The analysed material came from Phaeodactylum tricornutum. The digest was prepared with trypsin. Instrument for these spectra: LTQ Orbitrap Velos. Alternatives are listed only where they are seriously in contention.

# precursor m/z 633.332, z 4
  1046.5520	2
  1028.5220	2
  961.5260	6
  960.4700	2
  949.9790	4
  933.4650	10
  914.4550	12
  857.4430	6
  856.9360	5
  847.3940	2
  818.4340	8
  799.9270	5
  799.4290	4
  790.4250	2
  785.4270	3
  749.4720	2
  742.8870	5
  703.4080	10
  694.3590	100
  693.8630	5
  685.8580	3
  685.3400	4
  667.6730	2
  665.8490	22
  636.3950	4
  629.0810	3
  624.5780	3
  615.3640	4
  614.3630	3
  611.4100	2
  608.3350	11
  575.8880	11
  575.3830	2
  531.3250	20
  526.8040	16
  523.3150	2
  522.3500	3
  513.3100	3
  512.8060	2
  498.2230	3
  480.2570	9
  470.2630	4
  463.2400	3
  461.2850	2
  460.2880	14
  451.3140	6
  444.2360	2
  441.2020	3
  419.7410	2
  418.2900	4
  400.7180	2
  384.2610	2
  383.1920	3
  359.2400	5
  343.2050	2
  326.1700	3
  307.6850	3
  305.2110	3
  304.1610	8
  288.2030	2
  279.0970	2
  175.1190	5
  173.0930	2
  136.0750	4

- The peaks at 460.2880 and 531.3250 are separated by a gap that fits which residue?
  The match is alanine (A): gap 71.0370, residue mass 71.0371.

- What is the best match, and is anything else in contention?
  [+304.2054]-YRVDTLYDGPLDDATATAIR (prob. 0.99)

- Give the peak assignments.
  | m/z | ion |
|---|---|
| 136.0750 | imm. Y |
| 173.0930 | internal AT |
| 175.1190 | y1 |
| 279.0970 | internal YD |
| 288.2030 | y2 |
| 305.2110 | intact tag |
| 307.6850 | y6-18^2 |
| 326.1700 | internal PLD |
| 343.2050 | y7-18^2 |
| 359.2400 | y3 |
| 383.1920 | internal DGPL |
| 400.7180 | y8-18^2 |
| 419.7410 | b4^2 |
| 460.2880 | y4 |
| 470.2630 | b5^2 |
| 513.3100 | y5-18 |
| 526.8040 | b6^2 |
| 531.3250 | y5 |
| 608.3350 | b7^2 |
| 614.3630 | y6-18 |
| 629.0810 | parent-17^4 |
| 665.8490 | b8^2 |
| 694.3590 | b9^2 |
| 703.4080 | y7 |
| 742.8870 | b10^2 |
| 790.4250 | b11-18^2 |
| 799.4290 | b11^2 |
| 799.9270 | b11^2 M+1 |
| 818.4340 | y8 |
| 856.9360 | b12^2 |
| 857.4430 | b12^2 M+1 |
| 914.4550 | b13^2 |
| 933.4650 | y9 |
| 949.9790 | b14^2 |
| 1046.5520 | y10 |

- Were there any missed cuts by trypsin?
  n = 1; after R2.

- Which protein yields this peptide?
  Tr-type G domain-containing protein (PTTT1_LOCUS10886, A0A8J9X1A3), residues 256 to 275.

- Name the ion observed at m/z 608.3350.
  The ion b7^2 gives the peak at m/z 608.3350; it corresponds to the first 7 residues (YRVDTLY), charge 2+.

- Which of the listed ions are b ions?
  b4, b5, b6, b7, b8, b9, b10, b11, b12, b13 and b14.